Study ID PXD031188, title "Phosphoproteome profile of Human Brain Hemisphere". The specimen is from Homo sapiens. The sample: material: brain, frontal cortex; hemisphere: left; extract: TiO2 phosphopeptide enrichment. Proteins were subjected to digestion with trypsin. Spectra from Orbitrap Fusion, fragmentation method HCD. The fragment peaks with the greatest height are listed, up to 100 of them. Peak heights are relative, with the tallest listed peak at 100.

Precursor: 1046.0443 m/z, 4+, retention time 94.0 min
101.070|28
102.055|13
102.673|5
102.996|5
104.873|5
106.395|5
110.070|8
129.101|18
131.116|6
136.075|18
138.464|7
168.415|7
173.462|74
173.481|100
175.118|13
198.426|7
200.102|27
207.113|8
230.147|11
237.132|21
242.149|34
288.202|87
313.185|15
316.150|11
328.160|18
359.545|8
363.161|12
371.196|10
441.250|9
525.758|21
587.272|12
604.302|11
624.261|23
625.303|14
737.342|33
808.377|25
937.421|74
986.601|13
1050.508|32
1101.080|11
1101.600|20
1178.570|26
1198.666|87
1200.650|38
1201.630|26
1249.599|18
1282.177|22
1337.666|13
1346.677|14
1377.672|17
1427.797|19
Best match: VHEEEIAELQAQIQYAQISVEMDVTKPDLSAALKDIR
Reliability: probable, 90%
Modifications: none | Precursor mass error: +2.8 ppm | Backbone bonds with an ion: 18 of 36 | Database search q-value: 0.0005 | Species: Homo sapiens | Precursor neutral mass: 4180.148 Da | Residues whose order the peaks leave open: V1-H2, I13-Q14, A16-Q17, I18-V24, T25-K26, L29-D35
Fragment matches:
- Imm-Q, 101.070
- Imm-E, 102.055
- Imm-H, 110.070
- Imm-Y, 136.075
- y1, 175.118
- internal QA, 200.102
- internal TK, 230.147
- b2, 237.132
- internal LQ, 242.149
- y2, 288.202
- internal LQA, 313.185
- internal SVE, 316.150
- internal QAQ, 328.160
- b9^2, 525.758
- b5, 624.261
- b11^2, 625.303
- b6, 737.342
- b7, 808.377
- b8, 937.421
- y9, 986.601
- b9, 1050.508
- y20^2, 1101.080
- y10, 1101.600
- b10, 1178.570
- y11, 1198.666
- y22^2, 1200.650
- b11, 1249.599
- y23^2, 1282.177
- y24-NH3^2, 1337.666
- b12, 1377.672
- y13, 1427.797